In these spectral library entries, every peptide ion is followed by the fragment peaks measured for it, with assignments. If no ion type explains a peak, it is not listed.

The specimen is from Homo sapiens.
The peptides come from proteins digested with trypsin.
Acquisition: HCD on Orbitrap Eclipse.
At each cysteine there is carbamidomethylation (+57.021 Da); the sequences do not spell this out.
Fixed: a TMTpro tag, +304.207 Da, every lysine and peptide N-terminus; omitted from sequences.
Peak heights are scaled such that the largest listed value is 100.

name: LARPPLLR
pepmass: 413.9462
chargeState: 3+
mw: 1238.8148
peaks:
  305.214: 100  # intact tag
  595.392: 35  # y_5
  175.119: 27  # y_1
  805.502: 19  # y_7-NH3
  418.298: 19  # b_1
  498.339: 15  # y_4
  578.366: 8  # y_5-NH3
  158.092: 7  # y_1-NH3
  308.196: 7  # int(PPL)
  112.087: 6  # immonium R-NH3
  323.222: 5  # b_3^2
  489.336: 5  # b_2
  298.200: 5  # y_5^2
  734.467: 5  # y_6-NH3
  628.409: 4  # b_3-NH3
  421.281: 4  # int(PPLL)
  481.313: 4  # y_4-NH3
  401.287: 4  # y_3
  288.203: 4  # y_2
  271.176: 3  # y_2-NH3
  249.674: 3  # y_4^2
Confidence in the match: 0.99

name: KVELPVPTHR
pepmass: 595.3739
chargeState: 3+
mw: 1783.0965
peaks:
  175.119: 100  # y_1
  706.399: 90  # y_6
  483.317: 75  # b_3^2
  819.483: 60  # y_7
  510.278: 54  # y_4
  539.859: 52  # b_4^2
  637.920: 48  # b_6^2
  110.071: 44  # immonium H
  1047.594: 43  # y_9
  493.252: 37  # y_4-NH3
  305.214: 36  # intact tag
  369.262: 33  # b_1^2
  295.151: 24  # y_2-NH3
  948.524: 20  # y_8
  418.796: 15  # b_2^2
  588.386: 14  # b_5^2
  158.092: 14  # y_1-NH3
  312.178: 14  # y_2
  689.372: 11  # y_6-NH3
Confidence in the match: 0.99

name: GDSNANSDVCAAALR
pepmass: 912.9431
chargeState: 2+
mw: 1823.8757
peaks:
  760.410: 100  # y_7
  175.118: 52  # y_1
  477.261: 43  # b_2
  1348.621: 37  # y_13
  1066.476: 30  # b_8 M+1
  1065.472: 28  # b_8
  678.334: 20  # b_4
  749.372: 16  # b_5
  303.110: 15  # int(CAA)
  362.234: 15  # b_1
  1164.539: 14  # b_9
  430.275: 13  # y_4
  1147.542: 11  # y_11
  501.311: 10  # y_5
  305.213: 10  # intact tag
  271.175: 10  # y_2-NH3
  661.342: 10  # y_6
  1077.510: 10  # y_10 M+1
  359.238: 9  # y_3
  564.291: 9  # b_3
  863.413: 9  # b_6
  1076.509: 8  # y_10
  962.468: 7  # y_9
  158.091: 7  # y_1-NH3
  1059.487: 7  # y_10-NH3
  288.202: 7  # y_2
  876.439: 7  # y_8 M+1
  342.212: 7  # y_3-NH3
  875.436: 7  # y_8
  1261.586: 6  # y_12
  1049.448: 6  # b_8-NH3 M+1
  331.142: 6  # int(VCA)
  374.147: 6  # int(CAAA)
  1048.451: 6  # b_8-NH3
Confidence in the match: 0.99

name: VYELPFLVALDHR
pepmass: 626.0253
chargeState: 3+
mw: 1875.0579
peaks:
  696.386: 100  # b_3
  809.470: 83  # b_4
  312.177: 83  # y_2
  710.392: 39  # y_6
  611.324: 33  # y_5
  1067.595: 28  # y_9
  404.282: 28  # b_1
  823.476: 28  # y_7
  217.133: 22  # int(PF-CO)
  567.344: 22  # b_2
  245.128: 21  # int(PF)
  970.543: 19  # y_8
  175.118: 16  # y_1
  1053.590: 16  # b_6
  358.211: 12  # int(LPF)
  540.287: 10  # y_4
  781.476: 9  # a_4
  668.392: 9  # a_3
  376.287: 6  # a_1
  136.075: 6  # immonium Y
  427.204: 5  # y_3
  1025.595: 4  # a_6
  305.213: 4  # intact tag
  534.302: 4  # y_9^2
  294.167: 4  # y_2-H2O
  295.150: 4  # y_2-NH3
  120.080: 3  # immonium F
  293.112: 3  # int(YE)
  1166.673: 3  # b_7
  306.166: 3  # y_5^2
  594.298: 2  # y_5-NH3
  110.071: 2  # immonium H
  791.460: 2  # b_4-H2O
  692.380: 2  # y_6-H2O
  410.178: 2  # y_3-NH3
  539.350: 2  # a_2
  1050.571: 2  # y_9-NH3
  457.279: 2  # int(PFLV)
  593.314: 2  # y_5-H2O
  906.522: 2  # b_5
  355.700: 2  # y_6^2
  806.450: 2  # y_7-NH3
  158.092: 2  # y_1-NH3
  736.896: 2  # y_12^2
Confidence in the match: 0.99

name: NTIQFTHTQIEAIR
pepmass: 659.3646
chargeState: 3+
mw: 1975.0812
peaks:
  830.470: 100  # y_7
  520.304: 86  # b_2
  761.445: 61  # b_4
  967.528: 61  # y_8
  633.387: 60  # b_3
  1068.575: 42  # y_9
  729.423: 41  # y_6
  1215.643: 39  # y_10
  110.071: 36  # immonium H
  1343.701: 30  # y_11
  175.118: 27  # y_1
  475.263: 25  # y_8-H2O^2
  359.239: 24  # y_3
  1009.560: 24  # b_6
  653.362: 23  # parent-H2O^3
  120.080: 22  # immonium F
  419.256: 21  # b_1
  601.365: 20  # y_5
  908.511: 20  # b_5
  484.268: 18  # y_8^2
  488.281: 16  # y_4
  239.113: 15  # int(TH)
  991.549: 13  # b_6-H2O
  688.366: 12  # b_9^2
  605.392: 11  # a_3
  809.429: 10  # b_11^2
  1050.565: 9  # y_9-H2O
  624.337: 8  # b_8^2
  1326.678: 8  # y_11-NH3
  679.360: 8  # b_9-H2O^2
  949.517: 8  # y_8-H2O
  502.293: 8  # b_2-H2O
  1197.633: 8  # y_10-H2O
  492.309: 8  # a_2
  573.813: 8  # b_7^2
  711.413: 7  # y_6-H2O
  712.397: 7  # y_6-NH3
  1456.784: 7  # y_12
  615.331: 6  # b_8-H2O^2
  525.787: 6  # y_9-H2O^2
  733.450: 6  # a_4
  744.908: 6  # b_10^2
  1325.690: 6  # y_11-H2O
  305.213: 6  # intact tag
  230.113: 6  # int(TQ)
  812.460: 5  # y_7-H2O
  615.376: 5  # b_3-H2O
Confidence in the match: 0.99